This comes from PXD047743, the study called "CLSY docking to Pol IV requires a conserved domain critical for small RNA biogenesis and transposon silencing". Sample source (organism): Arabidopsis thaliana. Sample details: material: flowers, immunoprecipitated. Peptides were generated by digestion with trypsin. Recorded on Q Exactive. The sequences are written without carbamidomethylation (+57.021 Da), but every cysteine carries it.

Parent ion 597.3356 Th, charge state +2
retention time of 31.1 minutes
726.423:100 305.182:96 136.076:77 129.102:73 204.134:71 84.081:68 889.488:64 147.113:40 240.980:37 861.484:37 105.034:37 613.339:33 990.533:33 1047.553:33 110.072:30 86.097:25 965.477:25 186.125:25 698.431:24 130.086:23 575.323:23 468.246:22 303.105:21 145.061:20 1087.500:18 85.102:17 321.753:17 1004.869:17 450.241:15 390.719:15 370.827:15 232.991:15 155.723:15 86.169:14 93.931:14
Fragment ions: imm(K-NH3) at 84.081; imm(L/I) at 86.097; y1-H2O at 129.102; y1-NH3 at 130.086; imm(Y) at 136.076; y1 at 147.113; y2-H2O at 186.125; y2 at 204.134; y3 at 305.182; y4-H2O at 450.241; y4 at 468.246; b5 at 613.339; a6 at 698.431; b6 at 726.423; b7 at 889.488; b8 at 990.533; b9 at 1047.553
Sequences that fit:
#1 TRQQVLYTGK, probability 99%
Elemental formula: C52H88N16O16
Cleavages seen: 5 of 9
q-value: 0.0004